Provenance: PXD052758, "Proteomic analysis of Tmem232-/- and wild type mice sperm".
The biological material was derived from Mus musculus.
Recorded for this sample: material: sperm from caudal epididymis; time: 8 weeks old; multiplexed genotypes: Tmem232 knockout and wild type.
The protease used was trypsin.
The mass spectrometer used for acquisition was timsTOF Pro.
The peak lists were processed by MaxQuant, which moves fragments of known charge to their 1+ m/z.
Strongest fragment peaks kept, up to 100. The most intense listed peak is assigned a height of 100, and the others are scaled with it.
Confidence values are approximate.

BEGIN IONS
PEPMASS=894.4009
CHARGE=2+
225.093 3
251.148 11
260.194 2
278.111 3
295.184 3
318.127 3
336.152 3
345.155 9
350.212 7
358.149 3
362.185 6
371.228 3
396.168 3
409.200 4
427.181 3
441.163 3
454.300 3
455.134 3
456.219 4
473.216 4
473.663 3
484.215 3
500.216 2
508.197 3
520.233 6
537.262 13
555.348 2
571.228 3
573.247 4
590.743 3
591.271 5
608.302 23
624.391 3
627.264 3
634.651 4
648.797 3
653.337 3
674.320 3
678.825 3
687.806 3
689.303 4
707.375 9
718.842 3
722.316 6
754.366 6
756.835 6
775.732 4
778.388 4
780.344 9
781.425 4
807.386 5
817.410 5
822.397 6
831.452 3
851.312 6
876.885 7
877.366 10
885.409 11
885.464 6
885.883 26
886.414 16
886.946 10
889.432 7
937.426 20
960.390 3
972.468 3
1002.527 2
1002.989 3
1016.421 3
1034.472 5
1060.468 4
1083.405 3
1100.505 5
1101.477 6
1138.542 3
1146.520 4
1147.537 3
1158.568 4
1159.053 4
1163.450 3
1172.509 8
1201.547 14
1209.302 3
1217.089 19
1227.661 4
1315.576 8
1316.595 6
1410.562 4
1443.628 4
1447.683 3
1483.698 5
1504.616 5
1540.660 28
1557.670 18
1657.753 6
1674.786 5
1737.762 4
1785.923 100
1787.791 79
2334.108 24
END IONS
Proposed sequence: MVNQNTYDDVAQDFK
Confidence: 99%
Other possibilities: none in contention
Molecular formula: C76H114N20O28S
Calculated mass: 1786.7832 Da
Intensity explained: 39%
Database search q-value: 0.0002
Protein match: Dynein axonemal intermediate chain 1 (Dnai1, Q8C0M8)
Location: 290-304
Observed mass: 1786.787 Da
Residues the ladder does not order: M1-V2, D13-K15
Ion assignments:
ion	m/z
y3	409.20
y4	537.26
y5	608.30
y6	707.38
y7	822.40
y8	937.43
y9	1100.51
y10	1201.55
y11	1315.58
y12	1443.63
y12²⁺	722.32
y13	1557.67
b3	345.16
b4	473.22
y4-NH3	520.23
y5-NH3	591.27
y13-NH3	1540.66
b10-NH3	1163.45
p-H2O²⁺	885.41
p-NH3²⁺	885.88
p	1787.79
int. VNQN	456.22